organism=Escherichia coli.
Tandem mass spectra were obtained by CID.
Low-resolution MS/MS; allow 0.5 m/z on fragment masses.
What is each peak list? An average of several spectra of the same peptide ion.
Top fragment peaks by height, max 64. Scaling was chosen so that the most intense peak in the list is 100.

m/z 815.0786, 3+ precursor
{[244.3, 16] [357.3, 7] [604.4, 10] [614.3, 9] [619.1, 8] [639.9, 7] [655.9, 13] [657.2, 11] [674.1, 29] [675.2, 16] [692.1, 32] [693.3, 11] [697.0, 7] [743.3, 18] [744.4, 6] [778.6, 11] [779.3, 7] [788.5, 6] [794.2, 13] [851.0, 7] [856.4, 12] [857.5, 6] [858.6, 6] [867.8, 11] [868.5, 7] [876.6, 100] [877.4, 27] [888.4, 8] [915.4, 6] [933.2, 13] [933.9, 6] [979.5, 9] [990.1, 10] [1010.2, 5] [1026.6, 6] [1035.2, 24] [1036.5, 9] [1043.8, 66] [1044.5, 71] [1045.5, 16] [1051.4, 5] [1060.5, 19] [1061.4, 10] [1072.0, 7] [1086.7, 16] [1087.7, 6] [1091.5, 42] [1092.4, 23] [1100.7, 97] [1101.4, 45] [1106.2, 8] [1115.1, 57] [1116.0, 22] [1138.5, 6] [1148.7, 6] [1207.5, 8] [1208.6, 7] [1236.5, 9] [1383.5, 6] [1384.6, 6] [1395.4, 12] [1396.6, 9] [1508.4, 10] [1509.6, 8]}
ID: TISYNLPVYNAFGM(+15.99)IEQEIPK
How sure: 99%
Formula: C112H171N25O34S
Theoretical neutral mass: 2442.2141 Da
From protein: Curved DNA-binding protein (cbpA, P36659)
Residues: 138-158
Organism: Escherichia coli
Order not fixed by the main ion series: T1-I2, P7-V8, G13-M14, P20-K21
Fragment matches: 357.3 y3; 604.4 y10²⁺; 614.3 y5; 619.1 b11²⁺; 639.9 y11²⁺; 692.1 b12²⁺ or b6; 697.0 y12²⁺; 743.3 y6; 744.4 y6 M+1; 778.6 y13²⁺; 794.2 b14²⁺; 851.0 b15²⁺; 856.4 y7; 857.5 y7 M+1; 876.6 y15²⁺; 888.4 b8; 915.4 b16²⁺; 933.2 y16²⁺; 979.5 b17²⁺; 990.1 y17²⁺; 1035.2 b18-H2O²⁺; 1043.8 b18²⁺; 1051.4 b9; 1060.5 y9; 1061.4 y9 M+1; 1072.0 y18²⁺; 1091.5 b19-H2O²⁺; 1100.7 b19²⁺; 1106.2 y19-H2O²⁺; 1115.1 y19²⁺; 1207.5 y10; 1208.6 y10 M+1; 1236.5 b11; 1383.5 b12; 1384.6 b12 M+1